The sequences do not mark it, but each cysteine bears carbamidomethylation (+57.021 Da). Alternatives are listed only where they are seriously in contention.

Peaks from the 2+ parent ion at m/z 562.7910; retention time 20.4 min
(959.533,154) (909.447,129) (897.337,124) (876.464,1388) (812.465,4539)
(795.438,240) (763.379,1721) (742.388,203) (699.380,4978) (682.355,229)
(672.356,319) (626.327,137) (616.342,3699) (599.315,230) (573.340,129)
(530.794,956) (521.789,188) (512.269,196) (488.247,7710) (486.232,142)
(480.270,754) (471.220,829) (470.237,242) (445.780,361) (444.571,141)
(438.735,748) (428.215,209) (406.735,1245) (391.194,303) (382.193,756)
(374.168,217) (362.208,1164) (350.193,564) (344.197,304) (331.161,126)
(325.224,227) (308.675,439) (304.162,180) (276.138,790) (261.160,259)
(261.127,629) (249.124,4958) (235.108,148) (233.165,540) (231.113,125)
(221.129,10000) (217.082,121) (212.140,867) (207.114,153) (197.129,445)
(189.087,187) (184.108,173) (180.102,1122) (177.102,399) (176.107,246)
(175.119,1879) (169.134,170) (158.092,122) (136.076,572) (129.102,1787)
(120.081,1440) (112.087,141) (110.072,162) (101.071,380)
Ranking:
* TFLM[Oxidation]KPSER (prob. 0.99)
Modifications: oxidation on M4; Theoretical neutral mass: 1123.5696 Da; Error: -1.9 ppm; Backbone bonds with an ion: 8 of 8; Protein's organism: Homo sapiens
Fragment assignments: 175.119 (y1) | 304.162 (y2) | 391.194 (y3) | 488.247 (y4) | 616.342 (y5) | 308.675 (y5++) | 763.379 (y6) | 382.193 (y6++) | 876.464 (y7) | 438.735 (y7++) | 512.269 (y8++) | 249.124 (b2) | 362.208 (b3) | 158.092 (y1-NH3) | 374.168 (y3-NH3) | 470.237 (y4-H2O) | 471.220 (y4-NH3) | 599.315 (y5-NH3) | 699.380 (y6-CH4SO) | 350.193 (y6-CH4SO++) | 812.465 (y7-CH4SO) | 406.735 (y7-CH4SO++) | 959.533 (y8-CH4SO) | 480.270 (y8-CH4SO++) | 231.113 (b2-H2O) | 344.197 (b3-H2O) | 573.340 (b5-CH4SO) | 221.129 (a2) | 530.794 (prec-CH4SO++) | 189.087 (int. SE-CO) | 217.082 (int. SE) | 233.165 (int. FL-CO) | 261.127 (int. LM[Oxidation]) | 261.160 (int. FL) | 276.138 (int. M[Oxidation]K) | 112.087 (Imm-R-NH3) | 120.081 (Imm-F)

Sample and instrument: The sample analysed here came from Homo sapiens. The sample: clinical group: histologically normal; time: adult; material: kidney; extract: SDS-PAGE gel protein fractionation; method: gel fractionation, LTQ Orbitrap Velos; fraction: 12. Fragmentation = HCD.